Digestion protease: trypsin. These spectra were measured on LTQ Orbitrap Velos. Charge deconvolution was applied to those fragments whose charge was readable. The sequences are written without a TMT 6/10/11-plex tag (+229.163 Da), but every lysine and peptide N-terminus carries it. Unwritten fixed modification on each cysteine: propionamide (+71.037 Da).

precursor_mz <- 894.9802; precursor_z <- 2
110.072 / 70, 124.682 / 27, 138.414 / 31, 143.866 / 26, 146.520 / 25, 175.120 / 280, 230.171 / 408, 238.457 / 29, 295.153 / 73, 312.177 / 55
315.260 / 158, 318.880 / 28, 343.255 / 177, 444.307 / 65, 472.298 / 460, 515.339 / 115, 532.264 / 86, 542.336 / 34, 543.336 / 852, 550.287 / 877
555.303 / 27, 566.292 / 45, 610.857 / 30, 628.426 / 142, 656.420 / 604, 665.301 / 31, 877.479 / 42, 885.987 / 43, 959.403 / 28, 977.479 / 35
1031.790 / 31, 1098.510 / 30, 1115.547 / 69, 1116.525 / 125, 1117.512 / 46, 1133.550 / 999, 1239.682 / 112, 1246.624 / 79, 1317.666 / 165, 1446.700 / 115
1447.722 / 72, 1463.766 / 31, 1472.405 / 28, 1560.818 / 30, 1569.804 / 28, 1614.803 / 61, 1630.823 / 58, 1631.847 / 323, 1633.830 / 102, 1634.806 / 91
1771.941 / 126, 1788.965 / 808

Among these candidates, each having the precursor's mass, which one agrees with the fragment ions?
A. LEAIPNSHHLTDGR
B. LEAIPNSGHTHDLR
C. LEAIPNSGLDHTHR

Best fit: C
Totals of matched b and y ions: 9 for A, 9 for B and 12 for C.

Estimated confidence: 99%
Annotation: 1133.550 = y10, 550.287 = y4, 543.336 = b3, 1788.965 = parent, 656.420 = b4, 472.298 = b2, 230.171 = tag ion, 175.120 = y1, 343.255 = b1, 1317.666 = y12, 315.260 = a1, 628.426 = a4, 1116.525 = y10-NH3, 515.339 = a3, 1446.700 = y13, 1239.682 = b10, 1246.624 = y11, 295.153 = y2-NH3, 110.072 = imm H, 1115.547 = y10-H2O, 444.307 = a2, 312.177 = y2, 885.987 = parent-H2O++